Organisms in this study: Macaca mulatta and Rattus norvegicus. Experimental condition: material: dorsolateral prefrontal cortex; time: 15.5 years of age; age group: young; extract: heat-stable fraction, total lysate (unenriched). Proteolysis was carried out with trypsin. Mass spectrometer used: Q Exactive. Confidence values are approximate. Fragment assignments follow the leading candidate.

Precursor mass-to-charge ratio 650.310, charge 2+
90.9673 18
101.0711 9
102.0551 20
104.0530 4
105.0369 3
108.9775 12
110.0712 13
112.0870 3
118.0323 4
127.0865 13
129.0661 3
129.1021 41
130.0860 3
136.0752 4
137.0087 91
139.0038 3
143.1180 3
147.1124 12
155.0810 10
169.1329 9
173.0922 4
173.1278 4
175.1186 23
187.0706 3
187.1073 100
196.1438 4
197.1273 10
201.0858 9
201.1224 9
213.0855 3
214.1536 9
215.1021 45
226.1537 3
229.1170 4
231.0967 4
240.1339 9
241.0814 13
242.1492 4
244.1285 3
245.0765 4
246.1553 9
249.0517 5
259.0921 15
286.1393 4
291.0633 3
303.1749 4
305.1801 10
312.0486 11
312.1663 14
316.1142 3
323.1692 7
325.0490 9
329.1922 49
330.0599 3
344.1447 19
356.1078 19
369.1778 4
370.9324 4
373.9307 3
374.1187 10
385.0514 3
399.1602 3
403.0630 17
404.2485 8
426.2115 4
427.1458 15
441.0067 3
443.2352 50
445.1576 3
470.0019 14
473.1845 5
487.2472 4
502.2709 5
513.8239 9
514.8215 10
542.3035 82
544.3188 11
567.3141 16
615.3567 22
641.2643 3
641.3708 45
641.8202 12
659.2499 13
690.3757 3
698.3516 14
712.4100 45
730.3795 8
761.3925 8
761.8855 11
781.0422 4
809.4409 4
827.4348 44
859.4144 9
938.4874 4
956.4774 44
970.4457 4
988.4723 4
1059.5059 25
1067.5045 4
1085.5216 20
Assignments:
102.0551 → E immonium
112.0870 → R-NH3 immonium
127.0865 → internal-PG-CO
155.0810 → internal-PG
175.1186 → y1
187.0706 → internal-DA
187.1073 → a2
201.1224 → internal-VE-CO
215.1021 → b2
229.1170 → internal-VE
231.0967 → internal-EE-CO
241.0814 → internal-EE-H2O
245.0765 → internal-ED
259.0921 → internal-EE
286.1393 → internal-DAV
312.1663 → y3-NH3
316.1142 → internal-EDA
329.1922 → y3
344.1447 → b3
356.1078 → internal-EED-H2O
374.1187 → internal-EED
426.2115 → y4-NH3
443.2352 → y4
445.1576 → internal-EEDA
473.1845 → b4
542.3035 → y5
641.3708 → y6
659.2499 → b6
712.4100 → y7
827.4348 → y8
956.4774 → y9
1067.5045 → y10-H2O
1085.5216 → y10
Suggested sequence: DVEEDAVVNPGR 99%
Chemical formula: C53H86N16O22 | Calculated mass: 1298.6103 Da | Bond coverage: 9 of 11 | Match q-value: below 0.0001 | Neutral mass: 1298.605 Da
Likely also present: QLAEEDLAQQR, charge 2, m/z 650.83; its peaks: b2 242.1492, y2 303.1749, y4 502.2709, y5 615.3567, y6 730.3795, y8 988.4723, y9 1059.5059